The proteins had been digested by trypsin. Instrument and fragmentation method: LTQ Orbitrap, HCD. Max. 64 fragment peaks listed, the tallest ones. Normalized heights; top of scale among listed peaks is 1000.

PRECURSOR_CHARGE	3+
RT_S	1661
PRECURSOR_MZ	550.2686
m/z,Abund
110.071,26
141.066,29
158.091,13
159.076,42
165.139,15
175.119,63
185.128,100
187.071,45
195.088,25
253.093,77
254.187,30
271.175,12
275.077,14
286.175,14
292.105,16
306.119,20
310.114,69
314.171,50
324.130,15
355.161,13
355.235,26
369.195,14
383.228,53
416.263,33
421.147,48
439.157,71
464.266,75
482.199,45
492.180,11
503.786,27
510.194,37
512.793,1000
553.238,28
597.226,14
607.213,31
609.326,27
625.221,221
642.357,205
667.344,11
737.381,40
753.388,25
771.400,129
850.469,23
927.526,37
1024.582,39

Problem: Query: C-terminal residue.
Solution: Arginine, written R.

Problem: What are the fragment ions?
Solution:
175.119 → y(1) +R
416.263 → y(3) +QL
642.357 → y(5) +PE
771.400 → y(6) +E
927.526 → y(7) +K[+28.0313]
464.266 → y(7) 2+
1024.582 → y(8) +P
512.793 → y(8) 2+
667.344 → y(11) 2+ +GHD
187.071 → b(2) +GE
510.194 → b(5) +EGH
625.221 → b(6) +D
158.091 → y(1)-NH3
271.175 → y(2)-NH3
753.388 → y(6)-H2O
503.786 → y(8)-H2O 2+
492.180 → b(5)-H2O
607.213 → b(6)-H2O
159.076 → a(2)
482.199 → a(5)
597.226 → a(6)
195.088 → internal GH
253.093 → internal HD
254.187 → internal PK[+28.0313]
286.175 → internal K[+28.0313]E
306.119 → internal EGH-H2O
310.114 → internal GHD
324.130 → internal EGH
355.161 → internal PEQ
383.228 → internal PK[+28.0313]E
439.157 → internal EGHD
609.326 → internal PK[+28.0313]EPE
737.381 → internal PK[+28.0313]EPEQ
110.071 → Imm-H

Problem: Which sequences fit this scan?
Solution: GEEGHDPK[+28.0313]EPEQLR
Conf.: 0.90

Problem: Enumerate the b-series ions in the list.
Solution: b2, b5 and b6.

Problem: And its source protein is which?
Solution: Heterogeneous nuclear ribonucleoprotein A3 (Hnrnpa3, Q8BG05), residues 22 to 35.